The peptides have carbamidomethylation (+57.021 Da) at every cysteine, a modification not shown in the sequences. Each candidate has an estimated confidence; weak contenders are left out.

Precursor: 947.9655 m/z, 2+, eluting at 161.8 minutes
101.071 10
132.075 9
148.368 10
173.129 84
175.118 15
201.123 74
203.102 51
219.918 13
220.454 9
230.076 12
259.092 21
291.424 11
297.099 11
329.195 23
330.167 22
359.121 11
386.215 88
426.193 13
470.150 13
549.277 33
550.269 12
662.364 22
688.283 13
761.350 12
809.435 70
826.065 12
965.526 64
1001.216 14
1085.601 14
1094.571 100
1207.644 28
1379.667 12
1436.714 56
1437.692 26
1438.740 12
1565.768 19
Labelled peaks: a2 = 173.129; y1 = 175.118; b2 = 201.123; GGD internal = 230.076; EE internal = 259.092; y3 = 329.195; b3 = 330.167; EGGD internal = 359.121; y4 = 386.215; y5 = 549.277; y6 = 662.364; b7 = 688.283; y7 = 809.435; y9 = 965.526; y10 = 1094.571; y11 = 1207.644; y14 = 1436.714; y15 = 1565.768
Suggested sequence: SLEEGGDIEGVFLYGPGR
Estimated confidence: 99%
Chemical formula: C84H127N21O29
Mass error: +2.9 ppm
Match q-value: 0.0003
Protein match: carotenoid 9,10-dioxygenase (LOC112275097, A9RJA4)
Position in protein: 444-461
Precursor neutral mass: 1893.916 Da
Order taken from the database: S1-L2, G5-D7, G10-V11, P16-G17

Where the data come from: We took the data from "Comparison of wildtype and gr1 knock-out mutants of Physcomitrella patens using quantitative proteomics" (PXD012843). Derived from Physcomitrium patens. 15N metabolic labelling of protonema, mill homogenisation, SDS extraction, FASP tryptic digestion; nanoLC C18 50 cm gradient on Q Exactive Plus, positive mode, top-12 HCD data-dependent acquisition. Experimental condition: material: protonema; treatment: high light; time: 1 h; mixed genotypes: wild type background (plastid roGFP2 sensor line) and gr1 knockout. The protein sample was treated with trypsin for digestion. Peptides were fragmented with HCD.